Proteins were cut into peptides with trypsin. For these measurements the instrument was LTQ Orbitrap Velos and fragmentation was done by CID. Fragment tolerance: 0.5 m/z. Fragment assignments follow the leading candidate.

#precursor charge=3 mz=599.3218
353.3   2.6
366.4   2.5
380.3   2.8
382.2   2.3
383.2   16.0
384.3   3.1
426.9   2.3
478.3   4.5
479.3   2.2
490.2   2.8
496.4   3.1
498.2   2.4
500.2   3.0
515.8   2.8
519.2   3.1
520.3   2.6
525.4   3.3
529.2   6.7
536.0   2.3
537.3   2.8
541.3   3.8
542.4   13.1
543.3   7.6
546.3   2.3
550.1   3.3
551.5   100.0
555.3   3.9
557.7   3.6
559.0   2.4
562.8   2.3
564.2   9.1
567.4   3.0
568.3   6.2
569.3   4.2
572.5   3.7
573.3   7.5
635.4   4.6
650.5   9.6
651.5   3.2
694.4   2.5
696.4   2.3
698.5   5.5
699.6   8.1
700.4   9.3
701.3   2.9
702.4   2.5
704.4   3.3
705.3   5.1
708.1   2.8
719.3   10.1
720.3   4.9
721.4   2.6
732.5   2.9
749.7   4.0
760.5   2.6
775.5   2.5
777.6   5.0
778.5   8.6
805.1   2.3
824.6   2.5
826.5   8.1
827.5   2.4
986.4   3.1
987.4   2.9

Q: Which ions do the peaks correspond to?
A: 383.2 [y3] | 384.3 [y3 M+1] | 498.2 [y4] | 551.5 [y15^3] | 700.4 [y12^2] | 732.5 [y6] | 826.5 [y15^2]

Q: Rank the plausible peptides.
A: GSPGVVHLVAFHPDPTR(+10.01)
Estimated probability: 99%
Other contenders: none

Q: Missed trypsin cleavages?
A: There are none.

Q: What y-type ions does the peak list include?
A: y3, y4, y6, y12 and y15.